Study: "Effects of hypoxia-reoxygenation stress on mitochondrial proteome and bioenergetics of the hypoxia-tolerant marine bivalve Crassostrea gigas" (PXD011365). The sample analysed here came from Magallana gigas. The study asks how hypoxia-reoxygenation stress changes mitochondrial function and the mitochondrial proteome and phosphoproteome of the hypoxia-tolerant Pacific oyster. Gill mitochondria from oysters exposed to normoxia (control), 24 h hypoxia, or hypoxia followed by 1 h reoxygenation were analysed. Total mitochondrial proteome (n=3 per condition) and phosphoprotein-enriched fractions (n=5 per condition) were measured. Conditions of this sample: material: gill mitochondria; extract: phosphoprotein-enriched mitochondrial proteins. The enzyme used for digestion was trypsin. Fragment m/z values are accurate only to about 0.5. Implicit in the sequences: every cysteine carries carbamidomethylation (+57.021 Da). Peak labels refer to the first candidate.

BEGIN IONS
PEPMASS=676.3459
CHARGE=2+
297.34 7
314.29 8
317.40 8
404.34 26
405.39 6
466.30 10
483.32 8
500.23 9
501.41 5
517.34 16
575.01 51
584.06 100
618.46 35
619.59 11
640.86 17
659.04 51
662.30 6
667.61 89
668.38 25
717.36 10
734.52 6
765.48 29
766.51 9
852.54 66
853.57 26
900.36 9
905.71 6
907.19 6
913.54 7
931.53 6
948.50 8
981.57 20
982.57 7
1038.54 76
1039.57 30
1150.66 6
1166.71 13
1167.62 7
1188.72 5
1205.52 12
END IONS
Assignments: 584.06 y11++; 667.61 prec-H2O++; 1038.54 y10+; 852.54 y8+; 575.01 y11-H2O++; 618.46 y6+; 1039.57 y10+ isotope; 765.48 y7+; 404.34 y4+; 853.57 y8+ isotope; 981.57 y9+; 640.86 y12++; 517.34 y5+; 1166.71 y11+; 1205.52 b12+; 619.59 y6+ isotope; 717.36 b7-NH3+; 500.23 b5+; 766.51 y7+ isotope; 314.29 b3+; 948.50 b9+; 317.40 y3+; 483.32 b5-NH3+; 982.57 y9+ isotope; 1167.62 y11+ isotope; 297.34 b3-NH3+; 931.53 b9-NH3+; 405.39 y4+ isotope; 734.52 b7+; 1188.72 b12-NH3+
Match: ANQGESFTISGIK
Conf.: 99%
Calculated mass: 1350.6779 Da; Precursor error: -0.5 ppm; Share of listed intensity explained: 85%; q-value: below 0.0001; Source protein: LRAT domain-containing protein (A0A8W8NW02); Neutral mass: 1350.677 Da; Order not fixed by the main ion series: G11-I12